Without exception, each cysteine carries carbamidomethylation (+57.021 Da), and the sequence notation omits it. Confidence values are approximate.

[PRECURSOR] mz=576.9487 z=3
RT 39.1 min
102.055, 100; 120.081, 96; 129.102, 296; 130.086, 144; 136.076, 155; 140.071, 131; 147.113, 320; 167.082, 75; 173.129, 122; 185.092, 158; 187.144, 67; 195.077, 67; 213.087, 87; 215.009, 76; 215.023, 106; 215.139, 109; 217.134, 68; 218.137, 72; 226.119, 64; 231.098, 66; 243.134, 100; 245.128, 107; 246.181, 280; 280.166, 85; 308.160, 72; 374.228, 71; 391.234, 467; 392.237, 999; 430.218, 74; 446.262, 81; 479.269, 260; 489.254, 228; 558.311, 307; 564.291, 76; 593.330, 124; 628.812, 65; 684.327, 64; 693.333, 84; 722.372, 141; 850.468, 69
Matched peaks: 147.113 y1+, 246.181 y2+, 446.262 y4+, 593.330 y5+, 722.372 y6+, 850.468 y7+, 564.291 y9++, 628.812 y10++, 693.333 y11++, 231.098 b2+, 129.102 y1-H2O+, 130.086 y1-NH3+, 684.327 y11-H2O++, 213.087 b2-H2O+, 102.055 a1+, 120.081 immonium F, 136.076 immonium Y
Top hit: ETLEEYNKEFAEVK
Confidence in the match: confident, 99%
Modified residues: none; Theoretical neutral mass: 1727.8254 Da; Error: -0.7 ppm; Intensity explained: 37%; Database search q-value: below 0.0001; Neutral mass: 1727.824 Da; Residues the ladder does not order: E1-T2, Y6-N7, A11-E12

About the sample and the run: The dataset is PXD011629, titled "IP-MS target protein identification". Experimental condition: material: SDS-PAGE gel band of immunoprecipitate; treatment: immunoprecipitation with monoclonal antibody; extract: antibody pull-down, in-gel digest. The proteins were cleaved with trypsin. MS/MS fragmentation: HCD.